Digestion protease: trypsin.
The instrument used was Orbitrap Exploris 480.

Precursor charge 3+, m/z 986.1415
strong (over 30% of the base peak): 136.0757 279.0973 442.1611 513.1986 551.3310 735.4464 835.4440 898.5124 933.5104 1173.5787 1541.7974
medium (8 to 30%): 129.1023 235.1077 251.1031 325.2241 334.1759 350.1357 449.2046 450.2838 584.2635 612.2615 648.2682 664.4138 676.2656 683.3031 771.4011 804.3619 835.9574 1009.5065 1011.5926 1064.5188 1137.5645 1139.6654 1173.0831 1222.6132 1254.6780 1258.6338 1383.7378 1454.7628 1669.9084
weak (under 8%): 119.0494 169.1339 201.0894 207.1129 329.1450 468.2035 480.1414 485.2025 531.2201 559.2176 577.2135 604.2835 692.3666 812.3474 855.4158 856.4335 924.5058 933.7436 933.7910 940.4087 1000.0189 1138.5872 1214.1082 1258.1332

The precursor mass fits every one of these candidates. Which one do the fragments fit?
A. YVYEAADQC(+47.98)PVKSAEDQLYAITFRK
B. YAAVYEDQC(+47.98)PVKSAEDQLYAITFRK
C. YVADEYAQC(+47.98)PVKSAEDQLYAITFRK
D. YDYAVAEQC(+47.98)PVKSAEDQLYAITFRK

YDYAVAEQC(+47.98)PVKSAEDQLYAITFRK, candidate D.

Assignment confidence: 90%
Fragment matches:
450.2838,y3
551.3310,y4
664.4138,y5
735.4464,y6
898.5124,y7
1011.5926,y8
1139.6654,y9
1254.6780,y10
1383.7378,y11
692.3666,y11++
1454.7628,y12
1541.7974,y13
771.4011,y13++
1669.9084,y14
835.4440,y14++
933.5104,y16++
1137.5645,y19++
1173.0831,y20++
1222.6132,y21++
1258.1332,y22++
279.0973,b2
442.1611,b3
513.1986,b4
612.2615,b5
683.3031,b6
812.3474,b7
940.4087,b8
129.1023,y1-H2O
924.5058,y16-H2O++
1064.5188,y18-NH3++
1214.1082,y21-NH3++
251.1031,a2
485.2025,a4
207.1129,int YA-CO
235.1077,int YA
325.2241,int PVK
329.1450,int AEQ
334.1759,int YAV
350.1357,int DYA
449.2046,int DYAV
480.1414,int AEQC(+47.98)
136.0757,immonium Y
1173.5787,y20++ iso1
1258.6338,y22++ iso1